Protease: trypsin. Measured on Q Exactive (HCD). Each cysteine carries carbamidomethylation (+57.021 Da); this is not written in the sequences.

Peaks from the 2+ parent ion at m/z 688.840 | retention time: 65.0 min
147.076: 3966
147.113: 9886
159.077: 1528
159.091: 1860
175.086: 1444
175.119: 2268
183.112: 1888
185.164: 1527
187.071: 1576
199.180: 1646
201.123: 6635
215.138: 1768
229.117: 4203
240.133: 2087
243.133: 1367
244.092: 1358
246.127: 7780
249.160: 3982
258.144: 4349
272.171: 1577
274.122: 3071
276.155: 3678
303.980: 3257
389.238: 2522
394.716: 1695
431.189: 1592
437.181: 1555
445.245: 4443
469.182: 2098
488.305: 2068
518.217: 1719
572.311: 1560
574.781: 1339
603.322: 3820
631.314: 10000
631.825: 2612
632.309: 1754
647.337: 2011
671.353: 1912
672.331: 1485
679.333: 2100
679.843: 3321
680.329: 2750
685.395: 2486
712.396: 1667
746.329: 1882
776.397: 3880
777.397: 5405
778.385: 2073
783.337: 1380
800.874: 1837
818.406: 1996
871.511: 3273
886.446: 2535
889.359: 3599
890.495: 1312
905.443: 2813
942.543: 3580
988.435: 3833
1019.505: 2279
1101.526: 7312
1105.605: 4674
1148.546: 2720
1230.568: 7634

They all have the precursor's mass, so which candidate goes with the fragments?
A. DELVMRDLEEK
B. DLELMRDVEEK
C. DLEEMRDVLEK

C fits best. The b and y ion matches total 5 for A, 8 for B and 12 for C.

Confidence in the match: almost certain, 98%
Peak annotations: 147.113 y1 | 201.123 a2 | 229.117 b2 | 258.144 y2-H2O | 276.155 y2 | 389.238 y3 | 469.182 b4-H2O | 488.305 y4 | 574.781 y9 2+ | 603.322 y5 | 631.314 y10 2+ | 679.843 precursor-H2O 2+ | 680.329 precursor-NH3 2+ | 889.359 b7 | 988.435 b8 | 1019.505 y8 | 1101.526 b9 | 1148.546 y9 | 1230.568 b10